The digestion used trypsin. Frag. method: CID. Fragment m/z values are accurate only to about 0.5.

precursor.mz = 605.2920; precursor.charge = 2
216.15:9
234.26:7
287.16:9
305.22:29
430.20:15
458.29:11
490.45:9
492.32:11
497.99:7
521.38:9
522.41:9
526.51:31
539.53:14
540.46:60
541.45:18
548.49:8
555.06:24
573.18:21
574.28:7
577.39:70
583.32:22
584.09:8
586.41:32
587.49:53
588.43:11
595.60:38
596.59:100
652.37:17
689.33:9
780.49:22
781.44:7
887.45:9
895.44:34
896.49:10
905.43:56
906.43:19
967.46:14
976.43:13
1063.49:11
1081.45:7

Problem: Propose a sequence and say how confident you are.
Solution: TGGVDKMTDASK
Confidence in the match: 99%

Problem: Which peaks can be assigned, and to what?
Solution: 234.26 (y2); 305.22 (y3); 521.38 (y5); 652.37 (y6); 780.49 (y7); 895.44 (y8); 497.99 (y9++); 526.51 (y10++); 555.06 (y11++); 216.15 (b3); 430.20 (b5); 689.33 (b7); 905.43 (b9); 976.43 (b10); 1063.49 (b11); 887.45 (b9-H2O); 287.16 (a4 or y3-H2O); 596.59 (precursor-H2O++); 781.44 (y7 iso1); 896.49 (y8 iso1); 906.43 (b9 iso1)

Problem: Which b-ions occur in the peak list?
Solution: b3, b5, b7, b9, b10 and b11.

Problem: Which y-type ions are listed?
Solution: y2, y3, y5, y6, y7, y8, y9, y10 and y11.

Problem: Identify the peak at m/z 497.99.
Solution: m/z: 497.99 | Ion: y9++ | Description: the last 9 residues (VDKMTDASK), charge 2+

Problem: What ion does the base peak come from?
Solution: Assignment for m/z 596.59: precursor-H2O++, i.e. the whole peptide after loss of water.